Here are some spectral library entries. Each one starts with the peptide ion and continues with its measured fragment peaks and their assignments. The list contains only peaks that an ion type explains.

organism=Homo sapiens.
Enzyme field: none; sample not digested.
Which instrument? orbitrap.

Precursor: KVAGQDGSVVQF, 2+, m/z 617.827
101.072:185 "imm Q"
120.081:154 "imm F"
166.087:206 "y(1)"
228.135:186 "internal VQ"
276.135:426 "y(2)-H2O"
277.118:386 "y(2)-NH3"
294.146:166 "y(2)"
301.115:24 "internal GQD"
376.189:36 "y(3)-NH3"
388.147:35 "internal QDGS"
484.288:42 "b(5)"
599.314:49 "b(6)"
609.320:20 "precursor-NH3(2+)"
725.359:285 "b(8)-H2O"
743.366:286 "b(8)"
814.445:130 "a(9)"
824.426:293 "b(9)-H2O"
842.440:999 "b(9)"
913.513:108 "a(10)"
923.498:60 "b(10)-H2O"
941.508:567 "b(10)"
1069.565:41 "b(11)"
ID confidence: 0.99

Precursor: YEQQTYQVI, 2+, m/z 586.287
84.045:258 "imm E-H2O"
86.097:941 "imm L/I"
101.072:478 "imm Q"
132.102:626 "y(1)"
136.076:999 "imm Y"
200.141:77 "internal QV-CO"
212.104:48 "internal QT-H2O"
228.134:54 "internal QV"
230.113:39 "internal QT"
231.171:363 "y(2)"
240.098:97 "internal EQ-H2O"
257.124:124 "internal QQ"
258.109:57 "internal EQ"
265.119:176 "a(2)"
292.130:228 "internal YQ"
293.112:168 "b(2)"
341.219:69 "y(3)-H2O"
393.179:131 "a(3)"
421.174:207 "b(3)"
521.235:96 "a(4)"
549.233:153 "b(4)"
632.268:323 "b(5)-H2O"
633.253:115 "b(5)-NH3"
650.278:386 "b(5)"
795.332:196 "b(6)-H2O"
813.346:121 "b(6)"
923.387:107 "b(7)-H2O"
941.396:39 "b(7)"
ID confidence: 0.99

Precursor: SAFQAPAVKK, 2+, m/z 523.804
84.045:70 "imm Q-NH3"
84.081:105 "imm K-NH3"
101.071:101 "imm Q"
120.081:999 "imm F"
129.103:237 "y(1)-H2O"
130.087:53 "y(1)-NH3"
147.113:120 "y(1)"
159.077:284 "b(2)"
268.166:99 "internal PAV"
275.208:154 "y(2)"
306.146:97 "b(3)"
339.204:73 "internal APAV"
347.171:101 "internal AFQ"
362.722:69 "y(7)-NH3(2+)"
396.260:89 "internal PAVK"
542.368:592 "y(5)"
613.404:816 "y(6)"
724.438:329 "y(7)-NH3"
741.463:374 "y(7)"
888.532:672 "y(8)"
ID confidence: 0.99

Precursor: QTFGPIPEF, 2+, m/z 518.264
86.097:313 "imm L/I"
101.072:42 "a(1)"
120.082:479 "imm F"
155.082:61 "internal GP"
166.087:438 "y(1)"
183.150:296 "internal PI-CO"
199.108:490 "internal PE-CO"
211.144:36 "internal PI"
212.103:60 "b(2)-H2O"
213.087:22 "b(2)-NH3"
227.103:999 "internal PE"
230.116:95 "b(2)"
268.167:60 "internal GPI"
277.119:343 "y(2)-H2O"
295.129:88 "y(2)"
302.152:70 "internal FGP"
359.170:64 "b(3)-H2O"
360.156:31 "b(3)-NH3"
374.170:87 "y(3)-H2O"
377.183:33 "b(3)"
392.182:683 "y(3)"
416.192:79 "b(4)-H2O"
417.179:172 "b(4)-NH3"
434.203:68 "b(4)"
513.244:48 "b(5)-H2O"
514.234:31 "b(5)-NH3"
531.255:62 "b(5)"
616.343:53 "a(6)"
626.332:261 "b(6)-H2O"
644.340:165 "b(6)"
ID confidence: 0.99

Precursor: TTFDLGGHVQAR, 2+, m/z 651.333
120.081:270 "imm F"
175.106:160 "a(2)"
185.092:73 "b(2)-H2O"
201.123:60 "internal DL-CO"
203.103:242 "b(2)"
221.129:25 "internal TF-CO"
229.118:52 "internal DL"
235.107:12 "internal FD-CO"
246.155:51 "y(2)"
249.123:15 "internal TF"
263.103:79 "internal FD"
332.160:67 "b(3)-H2O"
334.186:24 "y(6)(2+)"
364.150:64 "internal TFD"
374.217:98 "y(3)"
447.187:32 "b(4)-H2O"
465.198:150 "b(4)"
473.284:106 "y(4)"
520.242:25 "b(10)-NH3(2+)"
541.281:13 "y(10)-H2O(2+)"
560.271:14 "b(5)-H2O"
610.343:104 "y(5)"
642.330:19 "precursor-H2O(2+)"
667.364:205 "y(6)"
707.358:24 "y(7)-NH3"
724.385:999 "y(7)"
829.380:31 "b(8)"
837.468:671 "y(8)"
928.448:17 "b(9)"
935.472:16 "y(9)-NH3"
952.495:534 "y(9)"
1082.534:17 "y(10)-NH3"
1099.566:704 "y(10)"
1200.608:94 "y(11)"
1301.660:538 "precursor"
ID confidence: 0.99

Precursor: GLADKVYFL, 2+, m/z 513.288
72.081:29 "imm V"
84.082:92 "imm K-NH3"
86.097:983 "imm L/I"
120.081:475 "imm F"
132.102:310 "y(1)"
136.076:75 "imm Y"
143.118:999 "a(2)"
171.113:322 "b(2)"
242.152:26 "b(3)"
263.140:17 "internal VY"
279.171:164 "y(2)"
283.145:52 "internal YF-CO"
311.139:34 "internal YF"
343.198:31 "internal DKV"
357.178:16 "b(4)"
414.236:200 "internal ADKV"
485.272:33 "b(5)"
506.264:30 "internal DKVY"
538.302:14 "internal KVYF"
566.330:53 "b(6)-H2O"
584.346:102 "b(6)"
669.398:17 "y(5)"
719.409:38 "a(7)"
747.402:165 "b(7)"
855.463:95 "y(7)"
894.485:48 "b(8)"
ID confidence: 0.99